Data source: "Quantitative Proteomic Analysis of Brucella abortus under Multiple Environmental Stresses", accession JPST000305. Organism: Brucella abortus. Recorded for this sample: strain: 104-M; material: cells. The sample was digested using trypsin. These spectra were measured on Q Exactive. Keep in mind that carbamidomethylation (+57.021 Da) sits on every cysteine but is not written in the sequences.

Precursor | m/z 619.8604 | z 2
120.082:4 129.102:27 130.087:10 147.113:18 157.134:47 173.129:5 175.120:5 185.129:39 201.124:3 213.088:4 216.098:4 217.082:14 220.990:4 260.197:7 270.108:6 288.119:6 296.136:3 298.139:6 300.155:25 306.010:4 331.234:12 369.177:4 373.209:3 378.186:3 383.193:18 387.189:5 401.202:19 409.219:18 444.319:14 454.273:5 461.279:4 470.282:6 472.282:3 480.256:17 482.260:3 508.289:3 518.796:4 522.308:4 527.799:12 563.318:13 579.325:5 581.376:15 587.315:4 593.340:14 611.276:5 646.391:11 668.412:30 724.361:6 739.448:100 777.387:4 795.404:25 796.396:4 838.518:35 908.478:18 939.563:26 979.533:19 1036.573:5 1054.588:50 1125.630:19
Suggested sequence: LADTVASHLAIK
ID confidence: 99%
PTMs: none | Elemental formula: C55H95N15O17 | Monoisotopic mass: 1237.7030 Da | Error: +2.6 ppm | Bond coverage: 11 of 11 | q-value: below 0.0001 | Protein match: Lon protease (lon, P0C113) | Taxon: Brucella abortus
Assignments:
m/z 147.113: y(1)
m/z 260.197: y(2)
m/z 331.234: y(3)
m/z 444.319: y(4)
m/z 581.376: y(5)
m/z 668.412: y(6)
m/z 739.448: y(7)
m/z 838.518: y(8)
m/z 939.563: y(9)
m/z 470.282: y(9)++
m/z 1054.588: y(10)
m/z 527.799: y(10)++
m/z 1125.630: y(11)
m/z 563.318: y(11)++
m/z 185.129: b(2)
m/z 300.155: b(3)
m/z 401.202: b(4)
m/z 795.404: b(8)
m/z 908.478: b(9)
m/z 979.533: b(10)
m/z 129.102: y(1)-H2O
m/z 130.087: y(1)-NH3
m/z 461.279: y(9)-H2O++
m/z 1036.573: y(10)-H2O
m/z 518.796: y(10)-H2O++
m/z 383.193: b(4)-H2O
m/z 482.260: b(5)-H2O
m/z 777.387: b(8)-H2O
m/z 157.134: a(2)
m/z 373.209: a(4)
m/z 173.129: int. TV-CO
m/z 201.124: int. TV
m/z 217.082: int. DT
m/z 270.108: int. ADT-H2O
m/z 288.119: int. ADT
m/z 296.136: int. ASH
m/z 387.189: int. ADTV
m/z 409.219: int. ASHL